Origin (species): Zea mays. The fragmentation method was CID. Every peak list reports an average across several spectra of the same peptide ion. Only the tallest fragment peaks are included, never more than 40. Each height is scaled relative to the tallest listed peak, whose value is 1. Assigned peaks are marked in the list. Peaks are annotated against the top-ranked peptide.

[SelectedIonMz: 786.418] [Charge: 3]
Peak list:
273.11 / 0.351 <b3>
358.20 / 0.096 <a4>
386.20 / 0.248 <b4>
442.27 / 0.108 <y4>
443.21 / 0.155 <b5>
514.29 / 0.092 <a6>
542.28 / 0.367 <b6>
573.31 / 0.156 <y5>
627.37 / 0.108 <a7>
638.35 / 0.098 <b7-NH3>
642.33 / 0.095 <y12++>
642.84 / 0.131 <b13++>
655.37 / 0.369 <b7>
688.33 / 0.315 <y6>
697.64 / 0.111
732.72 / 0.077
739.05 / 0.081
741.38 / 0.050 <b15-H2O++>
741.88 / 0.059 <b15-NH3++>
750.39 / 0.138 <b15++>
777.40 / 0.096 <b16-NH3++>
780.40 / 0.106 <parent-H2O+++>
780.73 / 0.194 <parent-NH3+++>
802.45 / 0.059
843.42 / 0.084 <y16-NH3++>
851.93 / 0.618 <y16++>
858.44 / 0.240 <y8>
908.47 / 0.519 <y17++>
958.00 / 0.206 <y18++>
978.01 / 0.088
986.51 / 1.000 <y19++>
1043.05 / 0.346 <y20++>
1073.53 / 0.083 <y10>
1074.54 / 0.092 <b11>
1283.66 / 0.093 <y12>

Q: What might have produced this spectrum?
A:
  SGQIGVLPNHAPINTAVDMGPLR | secure, 99%

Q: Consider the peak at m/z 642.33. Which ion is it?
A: For m/z 642.33, the assignment is y12++: the last 12 residues (PINTAVDMGPLR), charge 2+.

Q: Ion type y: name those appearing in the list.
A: y4, y5, y6, y8, y10, y12, y16, y17, y18, y19 and y20.

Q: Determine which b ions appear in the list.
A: b3, b4, b5, b6, b7, b11, b13 and b15.

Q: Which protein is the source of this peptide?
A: ATP synthase epsilon chain, chloroplastic (atpE, P00835), residues 28 to 50.